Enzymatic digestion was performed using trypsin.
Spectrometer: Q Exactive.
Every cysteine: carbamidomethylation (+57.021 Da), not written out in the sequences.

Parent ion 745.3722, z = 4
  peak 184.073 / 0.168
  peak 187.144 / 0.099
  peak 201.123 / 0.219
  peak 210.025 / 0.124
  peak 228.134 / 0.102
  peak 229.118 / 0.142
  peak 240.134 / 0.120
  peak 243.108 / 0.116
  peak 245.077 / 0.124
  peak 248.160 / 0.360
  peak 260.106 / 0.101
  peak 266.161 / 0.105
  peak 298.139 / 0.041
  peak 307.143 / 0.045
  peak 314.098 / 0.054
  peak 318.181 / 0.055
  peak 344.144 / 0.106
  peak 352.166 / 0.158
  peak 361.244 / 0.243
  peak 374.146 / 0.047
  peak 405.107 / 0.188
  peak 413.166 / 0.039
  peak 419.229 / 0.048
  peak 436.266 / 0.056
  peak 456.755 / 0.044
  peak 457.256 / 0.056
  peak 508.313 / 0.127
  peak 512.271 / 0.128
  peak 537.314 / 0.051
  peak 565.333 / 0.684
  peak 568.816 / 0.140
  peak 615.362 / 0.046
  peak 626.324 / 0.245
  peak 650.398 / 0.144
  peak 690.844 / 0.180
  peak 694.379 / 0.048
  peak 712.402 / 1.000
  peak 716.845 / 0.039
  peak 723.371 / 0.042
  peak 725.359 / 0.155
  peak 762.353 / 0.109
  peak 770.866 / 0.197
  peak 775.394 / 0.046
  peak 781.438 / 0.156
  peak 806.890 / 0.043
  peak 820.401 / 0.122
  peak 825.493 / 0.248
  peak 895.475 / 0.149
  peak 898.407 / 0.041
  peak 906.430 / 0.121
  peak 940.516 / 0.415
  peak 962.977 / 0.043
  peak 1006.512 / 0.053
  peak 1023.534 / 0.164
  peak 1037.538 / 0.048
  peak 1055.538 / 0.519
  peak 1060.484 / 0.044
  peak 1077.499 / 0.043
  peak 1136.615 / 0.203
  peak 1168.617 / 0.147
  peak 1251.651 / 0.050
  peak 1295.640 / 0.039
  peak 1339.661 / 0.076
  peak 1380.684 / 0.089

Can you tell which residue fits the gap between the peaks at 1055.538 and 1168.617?
The gap comes to 113.079. The residue that fits is leucine or isoleucine (L/I), residue mass 113.084.

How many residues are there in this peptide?
26 amino acid residues.

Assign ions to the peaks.
- 201.123: int(ID-CO)
- 228.134: int(NL)
- 229.118: int(ID)
- 243.108: int(NQ)
- 245.077: int(DE)
- 248.160: y2
- 260.106: int(CV)
- 266.161: b2
- 318.181: int(LFG)
- 344.144: int(LDD)
- 352.166: int(FGF)
- 361.244: y3
- 374.146: int(MNQ)
- 405.107: int(DEC)
- 419.229: int(GFLT)
- 436.266: b4
- 508.313: y4
- 512.271: b9++
- 537.314: b5
- 565.333: y5
- 568.816: b10++
- 626.324: b11++
- 650.398: b6
- 690.844: b12++
- 712.402: y6
- 762.353: b13-NH3++
- 770.866: b13++
- 781.438: b7
- 820.401: b14++
- 825.493: y7
- 895.475: b8
- 940.516: y8
- 1006.512: b9-NH3
- 1023.534: b9
- 1037.538: y9-H2O
- 1055.538: y9
- 1077.499: b19++
- 1136.615: b10
- 1168.617: y10
- 1251.651: b11
- 1380.684: b12

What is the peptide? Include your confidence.
KHGITIMNQIDECVGNLDDLFGFLTK, probability 99%

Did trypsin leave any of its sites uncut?
Cleavage was missed after K1, for a total of 1.